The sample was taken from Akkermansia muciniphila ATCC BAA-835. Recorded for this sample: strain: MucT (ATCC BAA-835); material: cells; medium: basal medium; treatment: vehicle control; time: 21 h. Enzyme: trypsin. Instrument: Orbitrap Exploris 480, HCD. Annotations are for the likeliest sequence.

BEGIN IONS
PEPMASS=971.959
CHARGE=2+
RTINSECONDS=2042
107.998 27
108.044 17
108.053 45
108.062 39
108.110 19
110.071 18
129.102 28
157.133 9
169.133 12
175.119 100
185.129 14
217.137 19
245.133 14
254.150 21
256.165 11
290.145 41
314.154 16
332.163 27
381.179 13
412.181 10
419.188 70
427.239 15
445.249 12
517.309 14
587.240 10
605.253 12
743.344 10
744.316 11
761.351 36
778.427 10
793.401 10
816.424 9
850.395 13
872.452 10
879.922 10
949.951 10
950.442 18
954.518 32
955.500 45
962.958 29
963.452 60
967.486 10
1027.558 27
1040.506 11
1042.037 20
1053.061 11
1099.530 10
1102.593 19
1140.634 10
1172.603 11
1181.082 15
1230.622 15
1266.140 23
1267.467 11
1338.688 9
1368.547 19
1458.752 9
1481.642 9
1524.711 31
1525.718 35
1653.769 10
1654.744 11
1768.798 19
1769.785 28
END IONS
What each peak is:
175.119: y1
290.145: y2
419.188: y3
605.253: y5
761.351: y6
245.133: b2
332.163: b3
445.249: b4
1524.711: b13
1653.769: b14
1768.798: b15
587.240: y5-H2O
743.344: y6-H2O
744.316: y6-NH3
1368.547: y11-NH3
1481.642: y12-NH3
314.154: b3-H2O
427.239: b4-H2O
217.137: a2
962.958: precursor-H2O 2+
963.452: precursor-NH3 2+
1525.718: b13 isotope
Possible sequences: {"IMSILTNYMDRADEDR": "firm, 99%"}
Modifications: none
Molecular formula: C80H131N23O29S2
Monoisotopic mass: 1941.8924 Da
Explained intensity: 46%
Cleavages seen: 8 of 15
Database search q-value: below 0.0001
Protein: Prepilin-type N-terminal cleavage/methylation domain-containing protein (Amuc_0745, B2UQ46)
Location: 100-115
Protein's organism: Akkermansia muciniphila